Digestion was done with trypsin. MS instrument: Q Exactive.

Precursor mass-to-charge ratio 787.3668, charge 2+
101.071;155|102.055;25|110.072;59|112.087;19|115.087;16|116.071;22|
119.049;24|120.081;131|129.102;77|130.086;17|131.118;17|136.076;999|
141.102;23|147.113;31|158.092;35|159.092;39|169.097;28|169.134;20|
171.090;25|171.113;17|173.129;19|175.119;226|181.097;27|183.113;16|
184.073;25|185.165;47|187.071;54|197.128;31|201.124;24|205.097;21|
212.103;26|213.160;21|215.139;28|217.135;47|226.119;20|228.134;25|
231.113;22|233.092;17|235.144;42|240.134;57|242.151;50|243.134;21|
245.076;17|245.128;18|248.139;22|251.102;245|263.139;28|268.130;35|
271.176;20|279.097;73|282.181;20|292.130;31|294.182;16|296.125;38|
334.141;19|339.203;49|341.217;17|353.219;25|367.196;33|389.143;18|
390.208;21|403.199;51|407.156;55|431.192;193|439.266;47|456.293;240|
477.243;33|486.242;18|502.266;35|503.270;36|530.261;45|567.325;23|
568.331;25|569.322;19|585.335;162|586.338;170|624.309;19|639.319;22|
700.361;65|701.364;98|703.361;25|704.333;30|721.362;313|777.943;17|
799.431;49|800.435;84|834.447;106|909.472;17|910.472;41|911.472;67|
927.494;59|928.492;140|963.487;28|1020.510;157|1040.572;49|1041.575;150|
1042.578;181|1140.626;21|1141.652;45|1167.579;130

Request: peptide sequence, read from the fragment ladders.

Precursor at m/z 787.3668 and 2+, hence neutral mass 1572.719 Da.

Reading the y ions from the C-terminus, with water plus a proton (19.018) as the start:
y1 175.119: +156.101 = R
y3 390.208: +215.089 = possibly N + T, or Q + S (order not shown)
y4 477.243: +87.035 = S
y5 624.309: +147.066 = F
y6 721.362: +97.053 = P
y7 834.447: +113.085 = L/I
y8 963.487: +129.040 = E
y9 1020.510: +57.023 = G
y10 1167.579: +147.069 = F
From the last y ion to the whole peptide (MH+): 406.15 = a gap, not read here

The b-ion series, read from the N-terminus, with a start of 1.007 (one proton):
b2 279.097: +278.090 = possibly D + Y, or F + M, or M + M(+15.99) (order not shown)
b3 407.156: +128.059 = Q

From these steps alone: (278.090 Da)QFGELPFS(215.089 Da)R. Any L could be I.

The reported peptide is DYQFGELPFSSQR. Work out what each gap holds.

- DY: calculated 278.090, observed 278.090
- SQ: calculated 215.091, observed 215.089
The whole peptide comes to 1572.721 Da, against 1572.719 measured.

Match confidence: 99%
Labelled peaks: 101.07 immonium Q | 102.06 immonium E | 112.09 immonium R-NH3 | 120.08 immonium F | 136.08 immonium Y | 158.09 y1-NH3+ | 175.12 y1+ | 187.07 int(GE) | 205.10 int(FG) | 215.14 int(EL-CO) | 217.14 int(PF-CO) | 243.13 int(EL) | 245.13 int(PF) | 251.10 a2+ | 279.10 b2+ | 292.13 int(YQ) | 334.14 int(FGE) | 389.14 b3-H2O+ | 390.21 y3+ | 407.16 b3+ | 477.24 y4+ | 624.31 y5+ | 639.32 y11-H2O++ | 704.33 y6-NH3+ | 721.36 y6+ | 834.45 y7+ | 963.49 y8+ | 1020.51 y9+ | 1167.58 y10+